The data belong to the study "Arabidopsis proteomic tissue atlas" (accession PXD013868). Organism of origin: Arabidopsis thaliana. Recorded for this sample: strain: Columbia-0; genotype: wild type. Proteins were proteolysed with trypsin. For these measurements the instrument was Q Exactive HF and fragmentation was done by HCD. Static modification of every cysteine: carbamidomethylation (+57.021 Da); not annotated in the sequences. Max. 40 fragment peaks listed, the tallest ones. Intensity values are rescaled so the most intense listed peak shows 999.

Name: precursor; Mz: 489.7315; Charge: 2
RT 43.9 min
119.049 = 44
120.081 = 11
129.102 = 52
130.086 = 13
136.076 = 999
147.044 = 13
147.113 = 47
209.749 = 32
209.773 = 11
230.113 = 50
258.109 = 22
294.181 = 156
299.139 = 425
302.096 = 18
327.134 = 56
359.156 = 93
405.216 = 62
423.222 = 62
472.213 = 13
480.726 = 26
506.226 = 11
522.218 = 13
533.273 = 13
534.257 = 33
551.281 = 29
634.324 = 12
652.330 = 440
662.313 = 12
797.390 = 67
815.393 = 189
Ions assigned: 147.113 [y1], 294.181 [y2], 423.222 [y3], 551.281 [y4], 652.330 [y5], 815.393 [y6], 327.134 [b2], 129.102 [y1-H2O], 130.086 [y1-NH3], 405.216 [y3-H2O], 533.273 [y4-H2O], 534.257 [y4-NH3], 634.324 [y5-H2O], 797.390 [y6-H2O], 299.139 [a2], 480.726 [precursor-H2O²⁺], 230.113 [internal TQ], 258.109 [internal QE], 359.156 [internal TQE], 506.226 [internal TQEF], 522.218 [internal YTQE], 120.081 [immonium F], 136.076 [immonium Y]
Candidate peptides:
#1 YYTQEFK (0.99)
Modifications: none
Formula: C47H63N9O14
Precursor error: -1.0 ppm
Backbone bonds with an ion: 6 of 6
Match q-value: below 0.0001
Precursor neutral mass: 977.448 Da
Residues the ladder does not order: none